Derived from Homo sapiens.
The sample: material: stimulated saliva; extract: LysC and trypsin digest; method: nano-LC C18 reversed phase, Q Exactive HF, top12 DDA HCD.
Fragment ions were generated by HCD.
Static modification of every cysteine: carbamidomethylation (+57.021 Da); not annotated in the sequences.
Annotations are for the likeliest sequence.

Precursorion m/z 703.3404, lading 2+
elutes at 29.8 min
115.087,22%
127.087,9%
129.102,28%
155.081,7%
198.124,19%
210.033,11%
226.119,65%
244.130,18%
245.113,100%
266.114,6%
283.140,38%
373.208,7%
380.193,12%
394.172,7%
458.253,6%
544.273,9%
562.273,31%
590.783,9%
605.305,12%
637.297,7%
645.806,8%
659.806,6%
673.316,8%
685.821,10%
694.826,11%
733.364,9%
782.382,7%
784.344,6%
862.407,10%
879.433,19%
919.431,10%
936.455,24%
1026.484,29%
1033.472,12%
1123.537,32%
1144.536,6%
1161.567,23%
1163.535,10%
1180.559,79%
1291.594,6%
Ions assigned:
245.11: y2 +PQ[+0.9840]
373.21: y3 +K
544.27: y5 +GN
673.32: y6 +E
1026.48: y9 +PQQ
1123.54: y10 +P
562.27: y10(2+)
1180.56: y11 +G
590.78: y11(2+)
226.12: b2 +PQ
283.14: b3 +G
380.19: b4 +P
605.31: b6 +PQ
733.36: b7 +Q
862.41: b8 +E
919.43: b9 +G
1033.47: b10 +N
1161.57: b11 +K
784.34: y7-NH3
1163.54: y11-NH3
1291.59: y12-NH3
645.81: y12-H2O(2+)
266.11: b3-NH3
1144.54: b11-NH3
198.12: a2
694.83: precursor-NH3(2+)
127.09: int(GP-CO)
155.08: int(GP)
637.30: int(PPQQEG)
Sequences that fit: {"PQGPPQQEGNKPQ[+0.9840]": 0.99}
Modifications: deamidation on Q13 | Mass error: +2.1 ppm | Share of listed intensity explained: 79% | Organism: Homo sapiens | Measured neutral mass: 1404.666 Da